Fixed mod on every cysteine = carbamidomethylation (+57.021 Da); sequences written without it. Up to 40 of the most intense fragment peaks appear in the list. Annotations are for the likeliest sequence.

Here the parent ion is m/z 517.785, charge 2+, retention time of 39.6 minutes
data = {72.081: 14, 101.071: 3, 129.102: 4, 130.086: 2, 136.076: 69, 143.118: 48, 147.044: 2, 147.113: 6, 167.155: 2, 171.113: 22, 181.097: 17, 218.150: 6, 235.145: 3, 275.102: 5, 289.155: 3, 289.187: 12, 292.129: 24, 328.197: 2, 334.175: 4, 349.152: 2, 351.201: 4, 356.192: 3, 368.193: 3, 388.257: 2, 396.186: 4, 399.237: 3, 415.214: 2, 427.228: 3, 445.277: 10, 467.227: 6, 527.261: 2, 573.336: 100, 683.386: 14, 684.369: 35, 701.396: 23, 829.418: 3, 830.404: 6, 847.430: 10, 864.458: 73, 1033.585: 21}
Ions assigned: y1 = 147.113 | y2 = 218.150 | y3 = 289.187 | y4 = 388.257 | y5 = 445.277 | y7 = 573.336 | y8 = 701.396 | y8(2+) = 351.201 | y9 = 864.458 | b2 = 171.113 | b3 = 334.175 | y1-18 = 129.102 | y1-17 = 130.086 | y8-17 = 684.369 | y9-17 = 847.430 | a2 = 143.118 | YQ internal = 292.129 | YQG internal = 349.152 | immonium V = 72.081 | immonium Q = 101.071 | immonium Y = 136.076
Peptide: AVYQGAGVAAK [99%]
Modifications: none
Formula: C46H75N13O14
Theoretical neutral mass: 1033.5556 Da
Share of listed intensity explained: 82%
Bond coverage: 8 of 10
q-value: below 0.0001
Neutral mass: 1033.555 Da

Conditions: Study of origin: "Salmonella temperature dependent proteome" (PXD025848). Organism: Salmonella enterica subsp. enterica serovar Typhimurium str. 14028S. The study examines how Salmonella Typhimurium adapts its proteome to growth outside the host, combining nutrient-rich (LB) or minimal (PCN) medium with growth temperatures from 8 °C to 37 °C. Whole-cell lysates of wild-type cultures at late-log phase were analysed by label-free quantification, with three biological replicates per condition. Each lower temperature was compared with 37 °C in the same medium. Experimental condition: strain: 14028s (NCTC 12023); genotype: wild type; material: whole cell lysate; treatment: growth temperature 20 °C; medium: LB medium. Protein digestion was performed with trypsin. Run on Q Exactive.